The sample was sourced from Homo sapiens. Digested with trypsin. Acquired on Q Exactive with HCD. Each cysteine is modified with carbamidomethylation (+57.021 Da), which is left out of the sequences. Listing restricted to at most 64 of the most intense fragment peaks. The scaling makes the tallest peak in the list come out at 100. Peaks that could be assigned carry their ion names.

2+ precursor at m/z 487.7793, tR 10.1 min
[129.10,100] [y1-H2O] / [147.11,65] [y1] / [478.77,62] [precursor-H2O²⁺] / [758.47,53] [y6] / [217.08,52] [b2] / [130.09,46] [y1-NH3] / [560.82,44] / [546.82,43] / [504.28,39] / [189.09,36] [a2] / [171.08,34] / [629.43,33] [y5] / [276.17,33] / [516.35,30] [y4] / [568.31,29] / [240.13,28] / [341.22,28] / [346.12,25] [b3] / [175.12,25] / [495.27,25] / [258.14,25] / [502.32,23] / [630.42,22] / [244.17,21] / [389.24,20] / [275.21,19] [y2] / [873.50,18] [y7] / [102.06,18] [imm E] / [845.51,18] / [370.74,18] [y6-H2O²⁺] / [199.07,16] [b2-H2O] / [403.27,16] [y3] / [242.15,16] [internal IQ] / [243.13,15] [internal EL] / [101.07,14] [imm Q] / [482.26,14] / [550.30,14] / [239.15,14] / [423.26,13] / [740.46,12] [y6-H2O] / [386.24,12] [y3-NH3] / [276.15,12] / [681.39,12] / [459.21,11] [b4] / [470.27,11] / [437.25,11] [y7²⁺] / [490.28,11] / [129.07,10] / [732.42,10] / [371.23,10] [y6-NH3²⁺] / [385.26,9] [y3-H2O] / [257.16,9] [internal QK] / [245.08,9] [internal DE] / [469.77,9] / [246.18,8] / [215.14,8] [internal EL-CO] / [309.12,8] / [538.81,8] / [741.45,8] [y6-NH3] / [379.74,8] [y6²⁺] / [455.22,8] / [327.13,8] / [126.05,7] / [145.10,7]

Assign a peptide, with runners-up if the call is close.
TDELIQKK
Confidence in the match: very high
Likely also present: ESQKLLEK [z=2] - y2 276.15; y3 389.24; y4 502.32; y5 630.42; y7 845.51